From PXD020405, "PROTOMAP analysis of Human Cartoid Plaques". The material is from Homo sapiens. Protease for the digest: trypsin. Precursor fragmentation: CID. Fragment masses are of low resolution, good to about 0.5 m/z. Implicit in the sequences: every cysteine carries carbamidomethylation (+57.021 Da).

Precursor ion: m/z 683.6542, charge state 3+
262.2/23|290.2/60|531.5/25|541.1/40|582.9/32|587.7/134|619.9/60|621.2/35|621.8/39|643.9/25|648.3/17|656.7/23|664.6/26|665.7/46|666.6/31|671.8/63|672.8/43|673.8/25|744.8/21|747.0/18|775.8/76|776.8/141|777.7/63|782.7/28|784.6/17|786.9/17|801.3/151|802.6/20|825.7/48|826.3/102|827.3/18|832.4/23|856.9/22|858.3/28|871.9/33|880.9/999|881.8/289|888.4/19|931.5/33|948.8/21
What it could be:
1) CEPIGCDGVLFSTHTLDK	0.99
Formula: C87H137N23O30S2; Precursor error: +3.1 ppm; Explained intensity: 49%; Bond coverage: 4 of 17; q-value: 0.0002
Fragment ions:
801.3  y7
531.5  y9++
880.9  y16++
587.7  y16+++
290.2  b2
832.4  b7
931.5  y8-NH3